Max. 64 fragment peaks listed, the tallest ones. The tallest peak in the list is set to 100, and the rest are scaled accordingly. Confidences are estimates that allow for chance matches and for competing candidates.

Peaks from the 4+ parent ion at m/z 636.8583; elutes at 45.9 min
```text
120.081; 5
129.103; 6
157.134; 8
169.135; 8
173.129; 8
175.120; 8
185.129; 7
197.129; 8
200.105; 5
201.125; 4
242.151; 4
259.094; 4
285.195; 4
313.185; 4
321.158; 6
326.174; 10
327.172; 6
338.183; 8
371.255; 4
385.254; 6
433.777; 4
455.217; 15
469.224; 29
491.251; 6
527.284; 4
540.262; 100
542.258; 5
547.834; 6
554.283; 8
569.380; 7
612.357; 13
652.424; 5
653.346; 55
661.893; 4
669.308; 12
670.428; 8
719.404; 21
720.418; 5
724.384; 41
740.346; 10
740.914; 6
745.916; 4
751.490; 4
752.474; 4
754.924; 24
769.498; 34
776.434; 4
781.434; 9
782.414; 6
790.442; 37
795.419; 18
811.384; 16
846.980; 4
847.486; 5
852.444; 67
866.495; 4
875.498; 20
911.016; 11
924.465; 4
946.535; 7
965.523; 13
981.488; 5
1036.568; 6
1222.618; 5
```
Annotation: {"b2^2": 129.10, "internal-AL-CO": 157.13, "internal-VP-CO": 169.14, "internal-VT-CO": 173.13, "y1": 175.12, "internal-AL": 185.13, "internal-VP": 197.13, "internal-GAA": 200.11, "internal-VT": 201.13, "internal-ALG": 242.15, "internal-EE": 259.09, "b5^2": 285.20, "y2-NH3": 321.16, "internal-PVE": 326.17, "y5^2": 327.17, "y2": 338.18, "b7^2": 385.25, "b8^2": 433.78, "internal-PVEE": 455.22, "y3": 469.22, "y4": 540.26, "b10^2": 547.83, "internal-PVEEV": 554.28, "b5": 569.38, "b11^2": 612.36, "b6-H2O": 652.42, "y5": 653.35, "b12^2": 661.89, "internal-PVEEVD": 669.31, "b6": 670.43, "b13^2": 719.40, "y6": 724.38, "b14-H2O^2": 745.92, "b7-H2O": 751.49, "b7-NH3": 752.47, "b14^2": 754.92, "b7": 769.50, "b15-H2O^2": 781.43, "b15^2": 790.44, "y7": 795.42, "b16^2": 846.98, "b16^2+i": 847.49, "y8": 852.44, "b17-H2O^2": 866.50, "b17^2": 875.50, "b18^2": 911.02, "b19^2": 946.54, "y9": 965.52, "y10": 1036.57, "y12": 1222.62}
Likeliest peptide: KKVNVTVPVEEVDAALGAAIAMYR 99%
PTMs: none; Molecular formula: C113H190N30O34S; Monoisotopic mass: 2543.3781 Da; Mass error: +10.2 ppm; Intensity explained: 90%; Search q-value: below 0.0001; Residues the ladder does not order: V3-V5, V9-E10

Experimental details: Organisms in this study: Nitratidesulfovibrio vulgaris str. Hildenborough and Methanococcus maripaludis S2. Sample conditions: material: whole cells; medium: CCMA medium, anaerobic, 37 °C; time: stationary phase. The peptides result from digestion with trypsin. Mass spectrometer: Orbitrap Exploris 480. Fragmentation method: HCD.